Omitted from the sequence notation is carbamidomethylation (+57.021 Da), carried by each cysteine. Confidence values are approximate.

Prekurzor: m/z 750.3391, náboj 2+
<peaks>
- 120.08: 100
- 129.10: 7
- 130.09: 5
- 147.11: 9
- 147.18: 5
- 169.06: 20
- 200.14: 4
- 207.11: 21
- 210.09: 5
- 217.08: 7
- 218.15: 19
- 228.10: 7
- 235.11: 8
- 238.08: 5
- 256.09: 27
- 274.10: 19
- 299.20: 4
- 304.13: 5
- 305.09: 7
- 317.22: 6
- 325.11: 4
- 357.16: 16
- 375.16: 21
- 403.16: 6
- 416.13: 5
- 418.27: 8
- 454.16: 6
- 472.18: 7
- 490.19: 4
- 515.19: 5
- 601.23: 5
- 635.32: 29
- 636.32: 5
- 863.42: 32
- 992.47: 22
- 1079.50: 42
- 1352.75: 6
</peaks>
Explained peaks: 147.11 -> y1 +K, 218.15 -> y2 +A, 317.22 -> y3 +V, 418.27 -> y4 +T, 635.32 -> y6 +GC, 863.42 -> y8 +LD, 992.47 -> y9 +E, 1079.50 -> y10 +S, 274.10 -> b3 +EGS, 129.10 -> y1-H2O, 130.09 -> y1-NH3, 200.14 -> y2-H2O, 169.06 -> b2-H2O, 256.09 -> b3-H2O, 403.16 -> b4-H2O, 490.19 -> b5-H2O, 207.11 -> SF-CO internal, 217.08 -> SE internal, 235.11 -> SF internal, 120.08 -> immonium F
Possible identities: {"EGSFSELDGCTVAK": "confident"}
PTMs: only the fixed ones
Elemental formula: C62H98N16O25S
Calculated mass: 1498.6610 Da
Matched intensity: 77%
From protein: DUF6987 domain-containing protein (SMACR_01815, A0A8S9A5T4)
Residues: 613-626

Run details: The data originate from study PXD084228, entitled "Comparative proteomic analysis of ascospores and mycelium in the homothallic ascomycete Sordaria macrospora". Taxon: Sordaria macrospora. Sample conditions: genotype: wild type; medium: SWG medium. For digestion, trypsin was used. MS2 spectra: HCD, acquired on Q Exactive HF.